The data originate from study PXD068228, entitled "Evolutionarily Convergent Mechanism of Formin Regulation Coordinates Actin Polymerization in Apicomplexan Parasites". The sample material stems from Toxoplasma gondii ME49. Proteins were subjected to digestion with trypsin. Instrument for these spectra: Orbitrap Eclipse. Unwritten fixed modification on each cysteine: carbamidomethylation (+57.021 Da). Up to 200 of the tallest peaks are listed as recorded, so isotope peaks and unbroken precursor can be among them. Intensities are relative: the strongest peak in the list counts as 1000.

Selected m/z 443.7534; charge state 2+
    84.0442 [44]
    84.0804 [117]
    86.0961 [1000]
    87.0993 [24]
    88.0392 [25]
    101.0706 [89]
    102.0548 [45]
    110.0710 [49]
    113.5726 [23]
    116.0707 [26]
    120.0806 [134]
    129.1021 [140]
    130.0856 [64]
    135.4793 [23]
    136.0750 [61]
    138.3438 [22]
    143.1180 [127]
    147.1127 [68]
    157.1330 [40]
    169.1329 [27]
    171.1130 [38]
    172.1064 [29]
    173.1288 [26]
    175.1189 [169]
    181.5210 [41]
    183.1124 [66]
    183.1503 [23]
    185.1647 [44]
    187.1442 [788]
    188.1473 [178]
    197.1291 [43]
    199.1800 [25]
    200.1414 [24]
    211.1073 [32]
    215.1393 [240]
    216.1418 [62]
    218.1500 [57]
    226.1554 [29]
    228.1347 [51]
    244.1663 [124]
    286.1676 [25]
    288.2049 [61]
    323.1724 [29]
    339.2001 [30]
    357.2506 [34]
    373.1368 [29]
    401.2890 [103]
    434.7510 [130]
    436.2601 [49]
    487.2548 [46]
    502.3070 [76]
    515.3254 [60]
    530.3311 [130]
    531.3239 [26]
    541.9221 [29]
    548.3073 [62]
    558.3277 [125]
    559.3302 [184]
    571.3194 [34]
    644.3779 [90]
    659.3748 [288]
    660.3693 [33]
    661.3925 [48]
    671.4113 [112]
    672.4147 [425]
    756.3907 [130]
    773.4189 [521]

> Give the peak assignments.
imm. L/I at 86.0961 | y6 at 773.4189 | y5 at 659.3748 | y1 at 175.1189 | precursor-H2O²⁺ at 434.7510 | y4 at 530.3311 | y6-NH3 at 756.3907 | y3 at 401.2890 | y2 at 288.2049 | b2 at 228.1347 | imm. E at 102.0548 | imm. E-H2O at 84.0442 | b2-NH3 at 211.1073 | internal-NEE at 373.1368 | imm. L/I+i at 87.0993 | a2 at 200.1414

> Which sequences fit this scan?
INEELIR (95%)